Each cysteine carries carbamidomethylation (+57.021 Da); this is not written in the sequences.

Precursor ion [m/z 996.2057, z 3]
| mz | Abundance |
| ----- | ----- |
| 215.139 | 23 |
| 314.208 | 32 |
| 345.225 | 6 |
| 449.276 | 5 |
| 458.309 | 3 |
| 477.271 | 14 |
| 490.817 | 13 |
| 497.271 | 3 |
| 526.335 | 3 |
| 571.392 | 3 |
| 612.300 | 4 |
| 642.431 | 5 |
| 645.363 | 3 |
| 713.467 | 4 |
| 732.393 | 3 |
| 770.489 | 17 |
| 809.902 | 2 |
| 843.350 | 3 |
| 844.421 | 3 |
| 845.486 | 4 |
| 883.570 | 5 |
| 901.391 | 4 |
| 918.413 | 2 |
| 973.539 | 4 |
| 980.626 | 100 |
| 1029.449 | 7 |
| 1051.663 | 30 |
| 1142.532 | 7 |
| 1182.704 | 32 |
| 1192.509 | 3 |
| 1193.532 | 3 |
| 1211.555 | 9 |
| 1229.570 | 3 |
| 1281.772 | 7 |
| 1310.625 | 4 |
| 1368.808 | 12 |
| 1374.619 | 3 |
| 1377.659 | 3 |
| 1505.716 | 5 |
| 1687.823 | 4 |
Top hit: TLVYPASLQDSSDQLSVMAPLGAALLGLR [almost certain, 99%]
Theoretical neutral mass: 2985.5845 Da; Bond coverage: 20 of 28; Protein: Regulator of nucleoside diphosphate kinase (rnk, A0A6L9JLE4); Organism: Photorhabdus laumondii; Residues whose order the peaks leave open: T1-L2, P5-A6, L8-Q9, D10-D13, G27-R29
Peak annotations:
- y(3), 345.225
- y(4), 458.309
- y(5), 571.392
- y(6), 642.431
- y(7), 713.467
- y(8), 770.489
- y(9), 883.570
- y(10), 980.626
- y(10)²⁺, 490.817
- y(11), 1051.663
- y(11)²⁺, 526.335
- y(12), 1182.704
- y(13), 1281.772
- y(14), 1368.808
- b(2), 215.139
- b(3), 314.208
- b(4), 477.271
- b(6), 645.363
- b(7), 732.393
- b(9), 973.539
- b(13), 1377.659
- b(14), 1505.716
- b(16)-H2O, 1687.823
- a(4), 449.276
- internal PASLQ, 497.271
- internal PASLQD, 612.300

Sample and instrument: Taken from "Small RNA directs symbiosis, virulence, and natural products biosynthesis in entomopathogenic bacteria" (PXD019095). The sample was sourced from Photorhabdus laumondii. Digestion: trypsin. Tandem mass spectra were obtained on Q Exactive.